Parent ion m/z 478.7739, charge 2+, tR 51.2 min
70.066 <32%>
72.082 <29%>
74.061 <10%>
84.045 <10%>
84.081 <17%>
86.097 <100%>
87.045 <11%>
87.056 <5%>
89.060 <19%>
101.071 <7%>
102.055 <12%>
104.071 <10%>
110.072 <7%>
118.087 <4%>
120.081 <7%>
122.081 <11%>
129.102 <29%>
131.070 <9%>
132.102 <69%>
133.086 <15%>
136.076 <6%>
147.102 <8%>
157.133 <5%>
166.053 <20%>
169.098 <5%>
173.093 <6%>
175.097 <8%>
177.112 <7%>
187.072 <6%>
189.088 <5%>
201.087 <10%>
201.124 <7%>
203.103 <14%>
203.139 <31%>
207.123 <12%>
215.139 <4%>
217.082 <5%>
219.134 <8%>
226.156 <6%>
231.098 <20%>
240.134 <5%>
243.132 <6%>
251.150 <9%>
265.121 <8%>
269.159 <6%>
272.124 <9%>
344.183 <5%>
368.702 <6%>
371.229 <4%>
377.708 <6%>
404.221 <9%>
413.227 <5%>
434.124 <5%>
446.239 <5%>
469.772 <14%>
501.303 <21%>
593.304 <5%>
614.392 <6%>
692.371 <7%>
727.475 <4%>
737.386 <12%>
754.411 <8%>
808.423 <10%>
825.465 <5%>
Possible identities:
1. QEKISPAAL [0.50]
2. TLPQLNSAL [0.25]
Neutral mass: 955.533 Da
Assignments for the first candidate:
mz,ion
132.102,y1
203.139,y2
371.229,y4
754.411,b7
377.708,b7^2
413.227,b8^2
737.386,b7-17
368.702,b7-18^2
808.423,b8-17
404.221,b8-18^2
101.071,a1
469.772,precursor-18^2
240.134,internal PAA
70.066,immonium P
84.045,immonium E-18
84.081,immonium K-17
86.097,immonium L/I
102.055,immonium E

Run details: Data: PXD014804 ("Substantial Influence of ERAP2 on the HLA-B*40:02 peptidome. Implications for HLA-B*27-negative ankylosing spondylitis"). Taxon: Homo sapiens. Sample conditions: strain: HMy2.C1R transfected with HLA-B*40:02; material: B lymphoblastoid cells; extract: HLA class I-bound peptides (W6/32 immunoaffinity, acid elution). The analysis was done without digesting the sample with a protease. Fragment spectra were generated by HCD and measured on Q Exactive.